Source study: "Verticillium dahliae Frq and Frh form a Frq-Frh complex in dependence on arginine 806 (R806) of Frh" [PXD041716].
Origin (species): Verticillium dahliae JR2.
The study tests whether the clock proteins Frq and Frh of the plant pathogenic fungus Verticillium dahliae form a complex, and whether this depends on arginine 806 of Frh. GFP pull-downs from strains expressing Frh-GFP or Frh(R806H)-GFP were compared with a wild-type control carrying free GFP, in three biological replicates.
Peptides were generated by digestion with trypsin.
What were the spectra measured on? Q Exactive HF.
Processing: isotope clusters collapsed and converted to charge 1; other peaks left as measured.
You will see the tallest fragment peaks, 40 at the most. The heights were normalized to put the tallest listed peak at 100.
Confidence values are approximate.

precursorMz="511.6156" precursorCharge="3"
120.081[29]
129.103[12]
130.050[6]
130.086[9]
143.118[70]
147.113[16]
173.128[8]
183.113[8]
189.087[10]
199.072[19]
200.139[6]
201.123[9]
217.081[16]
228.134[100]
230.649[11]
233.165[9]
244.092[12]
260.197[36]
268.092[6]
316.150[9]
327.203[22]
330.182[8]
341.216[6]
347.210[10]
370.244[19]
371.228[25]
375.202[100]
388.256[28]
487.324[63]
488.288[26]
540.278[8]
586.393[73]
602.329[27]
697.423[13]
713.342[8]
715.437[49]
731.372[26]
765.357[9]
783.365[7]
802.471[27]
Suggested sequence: (cam)-LGFLNESEVVQLK
Estimated probability: 75%
Not ruled out: something else 25%
Ions assigned: y1 +K 147.113 | y2 +L 260.197 | y3 +Q 388.256 | y4 +V 487.324 | y5 +V 586.393 | y6 +E 715.437 | y7 +S 802.471 | b2 +(cam)-LG 228.134 | b3 +F 375.202 | b4 +L 488.288 | b5 +N 602.329 | b6 +E 731.372 | y1-H2O 129.103 | y1-NH3 130.086 | y3-H2O 370.244 | y3-NH3 371.228 | y6-H2O 697.423 | a1 143.118 | a2 200.139 | a3 347.210 | int(ES-CO) 189.087 | int(ES-H2O) 199.072 | int(ES) 217.081 | int(NE) 244.092 | int(SEV) 316.150 | int(VVQ) 327.203 | int(VQL) 341.216 | Imm-F 120.081